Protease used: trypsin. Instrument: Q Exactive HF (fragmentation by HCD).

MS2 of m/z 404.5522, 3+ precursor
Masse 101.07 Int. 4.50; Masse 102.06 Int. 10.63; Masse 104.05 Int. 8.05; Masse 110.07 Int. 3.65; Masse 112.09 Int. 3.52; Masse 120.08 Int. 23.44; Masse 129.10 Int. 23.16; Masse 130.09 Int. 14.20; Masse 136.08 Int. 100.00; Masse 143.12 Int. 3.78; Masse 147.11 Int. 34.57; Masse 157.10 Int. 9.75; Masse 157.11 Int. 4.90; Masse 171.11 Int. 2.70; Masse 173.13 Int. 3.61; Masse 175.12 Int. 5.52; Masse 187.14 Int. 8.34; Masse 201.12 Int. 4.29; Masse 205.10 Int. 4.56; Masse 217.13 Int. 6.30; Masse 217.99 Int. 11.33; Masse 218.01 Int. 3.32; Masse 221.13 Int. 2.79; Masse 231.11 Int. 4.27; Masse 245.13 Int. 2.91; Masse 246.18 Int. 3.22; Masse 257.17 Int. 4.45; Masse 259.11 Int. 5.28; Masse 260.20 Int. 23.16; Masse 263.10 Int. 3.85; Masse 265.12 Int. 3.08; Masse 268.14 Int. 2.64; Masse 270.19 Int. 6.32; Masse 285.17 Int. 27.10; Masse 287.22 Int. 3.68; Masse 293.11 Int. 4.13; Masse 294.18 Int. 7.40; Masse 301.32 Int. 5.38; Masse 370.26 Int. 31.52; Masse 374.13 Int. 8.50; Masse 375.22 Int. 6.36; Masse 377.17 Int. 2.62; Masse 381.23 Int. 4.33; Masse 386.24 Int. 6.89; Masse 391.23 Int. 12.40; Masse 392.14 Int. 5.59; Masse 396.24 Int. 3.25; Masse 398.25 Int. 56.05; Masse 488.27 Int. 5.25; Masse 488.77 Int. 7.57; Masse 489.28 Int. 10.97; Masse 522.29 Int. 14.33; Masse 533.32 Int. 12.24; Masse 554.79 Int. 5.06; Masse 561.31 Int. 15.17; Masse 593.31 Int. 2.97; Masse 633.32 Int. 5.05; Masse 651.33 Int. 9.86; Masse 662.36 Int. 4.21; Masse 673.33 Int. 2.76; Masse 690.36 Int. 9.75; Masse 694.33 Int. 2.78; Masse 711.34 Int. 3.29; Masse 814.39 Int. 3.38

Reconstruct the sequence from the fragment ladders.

The precursor appears at m/z 404.5522 with charge 3+; its neutral mass is 1210.635 Da.

y ions: C-terminus first, starting mass water plus a proton (19.018):
y1 147.11: +128.09 = K
y2 260.20: +113.09 = L/I
y3 375.22: +115.02 = D
y4 522.29: +147.07 = F
y5 651.33: +129.04 = E
y6 814.39: +163.06 = Y
Subtract the last y ion from the whole peptide (MH+): 397.25 = a gap, not read here

From a start of one proton (1.007), the b ions read from the N-terminal end:
b2 285.17: +284.16 = a gap consistent with Q + R
b3 398.25: +113.08 = L/I
b4 561.31: +163.06 = Y
b5 690.36: +129.05 = E

That gives <gap 284.16>LYEFDLK; these steps do not settle the rest. Leu and Ile weigh the same, so both are written L.

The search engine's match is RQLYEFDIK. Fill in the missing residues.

- RQ: calculated 284.160, observed 284.16
The peptide's calculated mass is 1210.635 Da.

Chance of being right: 99%
Peak assignments:
136.08: imm. Y
398.25: b3
147.11: y1
370.26: a3
285.17: b2
120.08: imm. F
129.10: y1-H2O
260.20: y2
561.31: b4
522.29: y4
130.09: y1-NH3
533.32: a4
102.06: imm. E
651.33: y5
690.36: b5
374.13: int(EFD-H2O)
375.22: y3
392.14: int(EFD)
633.32: y5-H2O
101.07: imm. Q
257.17: a2
381.23: b3-NH3
662.36: a5
293.11: int(YE)
263.10: int(FD)
112.09: imm. R-NH3
814.39: y6
265.12: int(YE-CO)
673.33: b5-NH3
268.14: b2-NH3